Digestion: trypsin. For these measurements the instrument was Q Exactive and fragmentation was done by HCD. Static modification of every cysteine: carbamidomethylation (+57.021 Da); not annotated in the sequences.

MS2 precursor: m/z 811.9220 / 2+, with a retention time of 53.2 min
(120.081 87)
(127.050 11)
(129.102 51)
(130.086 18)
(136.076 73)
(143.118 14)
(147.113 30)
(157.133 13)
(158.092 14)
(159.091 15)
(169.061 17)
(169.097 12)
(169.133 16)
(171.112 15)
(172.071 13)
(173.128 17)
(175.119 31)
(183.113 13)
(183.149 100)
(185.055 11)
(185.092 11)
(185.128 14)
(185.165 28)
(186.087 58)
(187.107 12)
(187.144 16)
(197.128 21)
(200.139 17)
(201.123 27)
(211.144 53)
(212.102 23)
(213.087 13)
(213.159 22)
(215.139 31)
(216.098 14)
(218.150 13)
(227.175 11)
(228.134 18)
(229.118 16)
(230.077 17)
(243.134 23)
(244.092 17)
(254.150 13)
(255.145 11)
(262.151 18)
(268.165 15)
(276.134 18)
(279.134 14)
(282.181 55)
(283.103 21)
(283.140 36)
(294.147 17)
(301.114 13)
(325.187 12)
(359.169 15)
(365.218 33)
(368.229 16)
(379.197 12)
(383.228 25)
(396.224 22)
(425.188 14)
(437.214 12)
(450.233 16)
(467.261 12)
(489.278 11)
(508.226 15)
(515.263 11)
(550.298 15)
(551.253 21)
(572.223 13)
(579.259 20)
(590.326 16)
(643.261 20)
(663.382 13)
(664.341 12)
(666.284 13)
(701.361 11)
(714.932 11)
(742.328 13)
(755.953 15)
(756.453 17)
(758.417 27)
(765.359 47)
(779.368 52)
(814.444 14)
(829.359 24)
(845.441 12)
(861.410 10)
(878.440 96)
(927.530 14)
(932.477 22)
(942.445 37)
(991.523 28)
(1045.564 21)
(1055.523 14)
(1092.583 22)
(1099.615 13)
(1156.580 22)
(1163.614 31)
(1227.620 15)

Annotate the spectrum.
y1 +K: 147.113
y2 +M(ox): 294.147
y3 +M: 425.188
y4 +M(ox): 572.223
y5 +A: 643.261
y6 +V: 742.328
y7 +S: 829.359
y8 +L: 942.445
y9 +I: 1055.523
y10 +T: 1156.580
y11 +A: 1227.620
b2 +AN: 186.087
b3 +P: 283.140
b4 +I: 396.224
b5 +A: 467.261
y1-H2O: 129.102
y1-NH3: 130.086
y4-CH4SO: 508.226
y5-CH4SO: 579.259
y7-CH4SO: 765.359
y8-CH4SO: 878.440
y9-CH4SO: 991.523
y10-CH4SO: 1092.583
y11-CH4SO: 1163.614
b2-NH3: 169.061
b4-NH3: 379.197
b5-NH3: 450.233
b6-H2O: 550.298
b7-H2O: 663.382
a2: 158.092
a3: 255.145
a4: 368.229
int. PIA: 282.181
int. NPI: 325.187
int. PIAT: 383.228

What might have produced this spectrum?
ANPIATILSVAM(ox)MM(ox)K [highly likely]

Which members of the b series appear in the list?
b2, b3, b4 and b5.